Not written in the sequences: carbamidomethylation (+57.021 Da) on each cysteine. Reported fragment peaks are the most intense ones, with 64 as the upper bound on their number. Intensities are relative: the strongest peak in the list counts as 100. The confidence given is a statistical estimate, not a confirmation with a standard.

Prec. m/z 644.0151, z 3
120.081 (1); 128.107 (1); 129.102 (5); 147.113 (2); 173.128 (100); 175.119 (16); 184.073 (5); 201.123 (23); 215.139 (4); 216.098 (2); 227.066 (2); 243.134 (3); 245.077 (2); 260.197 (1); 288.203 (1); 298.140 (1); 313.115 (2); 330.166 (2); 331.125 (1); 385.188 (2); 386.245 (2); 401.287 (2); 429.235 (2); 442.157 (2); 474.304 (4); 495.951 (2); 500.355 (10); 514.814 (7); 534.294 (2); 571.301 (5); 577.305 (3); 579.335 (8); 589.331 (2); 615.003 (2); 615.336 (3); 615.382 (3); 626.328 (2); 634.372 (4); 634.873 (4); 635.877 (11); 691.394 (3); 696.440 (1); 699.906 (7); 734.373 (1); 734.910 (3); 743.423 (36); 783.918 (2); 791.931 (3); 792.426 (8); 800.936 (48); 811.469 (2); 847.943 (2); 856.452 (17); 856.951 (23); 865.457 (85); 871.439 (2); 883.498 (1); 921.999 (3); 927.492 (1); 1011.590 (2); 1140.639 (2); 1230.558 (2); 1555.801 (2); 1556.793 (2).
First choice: SLEDSQIEKERDVILR
Conf.: 99%
Lower-ranked matches: n/a
PTMs: none | Molecular formula: C81H140N24O30 | Source protein: Cytochrome b-c1 complex subunit 1, mitochondrial (UQCRC1, P31930) | Measured neutral mass: 1929.023 Da
Annotation: a2 173.13 | y14++ 865.46 | y13++ 800.94 | y12++ 743.42 | y14-NH3++ 856.95 | b2 201.12 | y14-H2O++ 856.45 | y1 175.12 | y10++ 635.88 | y4 500.36 | y9++ 579.34 | y13-NH3++ 792.43 | y8++ 514.81 | y11++ 699.91 | int. LE-CO 215.14 | y15+++ M+1 615.34 | y13-H2O++ 791.93 | y15++ 922.00 | y14+++ 577.31 | y12-NH3++ 734.91 | y11-NH3++ 691.39 | y5 615.38 | int. LE 243.13 | y8-NH3 1011.59 | b3 330.17 | int. SQ 216.10 | y9-NH3 1140.64 | y13+++ 534.29 | y15+++ 615.00 | y3 401.29 | int. ED 245.08 | int. DSQ-H2O 313.12 | y6++ 386.25 | int. ED-H2O 227.07 | y2 288.20 | y7-NH3 883.50 | int. DSQ 331.13

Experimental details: Origin (species): Homo sapiens. Dissociation method: HCD.